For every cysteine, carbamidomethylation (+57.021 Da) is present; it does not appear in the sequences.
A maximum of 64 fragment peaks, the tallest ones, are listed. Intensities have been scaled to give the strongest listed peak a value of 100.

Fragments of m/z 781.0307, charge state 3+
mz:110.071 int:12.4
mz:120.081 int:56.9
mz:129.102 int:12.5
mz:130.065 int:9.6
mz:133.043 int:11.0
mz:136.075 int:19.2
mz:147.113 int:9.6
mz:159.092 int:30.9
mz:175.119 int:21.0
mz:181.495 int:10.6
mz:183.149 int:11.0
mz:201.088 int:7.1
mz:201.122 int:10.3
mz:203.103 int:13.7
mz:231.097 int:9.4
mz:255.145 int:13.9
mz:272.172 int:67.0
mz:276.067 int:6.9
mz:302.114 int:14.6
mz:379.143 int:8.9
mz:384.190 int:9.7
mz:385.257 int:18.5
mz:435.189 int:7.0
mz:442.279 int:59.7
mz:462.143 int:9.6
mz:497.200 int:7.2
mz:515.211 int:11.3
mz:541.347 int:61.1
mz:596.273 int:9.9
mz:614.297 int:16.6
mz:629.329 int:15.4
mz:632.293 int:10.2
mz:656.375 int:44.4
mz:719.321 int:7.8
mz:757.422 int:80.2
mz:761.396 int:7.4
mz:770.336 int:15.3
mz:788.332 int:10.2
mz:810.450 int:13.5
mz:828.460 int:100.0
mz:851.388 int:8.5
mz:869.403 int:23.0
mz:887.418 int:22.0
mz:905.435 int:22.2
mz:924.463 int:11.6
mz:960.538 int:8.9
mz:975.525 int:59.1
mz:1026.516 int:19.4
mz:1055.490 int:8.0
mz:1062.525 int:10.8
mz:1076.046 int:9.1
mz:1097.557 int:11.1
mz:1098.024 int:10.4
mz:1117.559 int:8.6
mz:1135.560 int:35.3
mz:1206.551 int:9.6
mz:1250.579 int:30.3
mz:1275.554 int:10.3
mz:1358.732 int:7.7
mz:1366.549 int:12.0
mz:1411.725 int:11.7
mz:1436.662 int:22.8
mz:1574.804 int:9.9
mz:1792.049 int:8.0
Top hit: TEGSGTVSSVWDCFATDVGLPR
ID confidence: confident, 99%
PTMs: only the fixed ones
Molecular formula: C100H153N27O36S
Calculated monoisotopic mass: 2340.0692 Da
Share of listed intensity explained: 72%
Cleavages seen: 15 of 21
Protein's organism: Toxoplasma gondii
Observed mass: 2340.070 Da
Ions assigned: 175.119 = y_1 +R, 272.172 = y_2 +P, 385.257 = y_3 +L, 442.279 = y_4 +G, 541.347 = y_5 +V, 656.375 = y_6 +D, 757.422 = y_7 +T, 828.460 = y_8 +A, 975.525 = y_9 +F, 1135.560 = y_10 +C, 1250.579 = y_11 +D, 1436.662 = y_12 +W, 231.097 = b_2 +TE, 632.293 = b_7, 719.321 = b_8 +S, 905.435 = b_10 +SV, 1366.549 = b_13 +WDC, 255.145 = y_2-NH3, 810.450 = y_8-H2O, 1117.559 = y_10-H2O, 515.211 = b_6-H2O, 788.332 = b_9-H2O, 887.418 = b_10-H2O, 203.103 = a_2, 201.122 = int. TV, 276.067 = int. DC, 302.114 = int. WD, 379.143 = int. CFA, 435.189 = int. FATD, 462.143 = int. WDC, 120.081 = Imm-F, 133.043 = Imm-C(cam), 159.092 = Imm-W

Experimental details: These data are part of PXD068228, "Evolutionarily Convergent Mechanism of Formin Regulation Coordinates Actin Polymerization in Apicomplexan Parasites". Species sampled: Toxoplasma gondii ME49. Sample details: strain: ME49; extract: in-gel tryptic digest. Proteins were proteolysed with trypsin. Data were collected on Orbitrap Eclipse.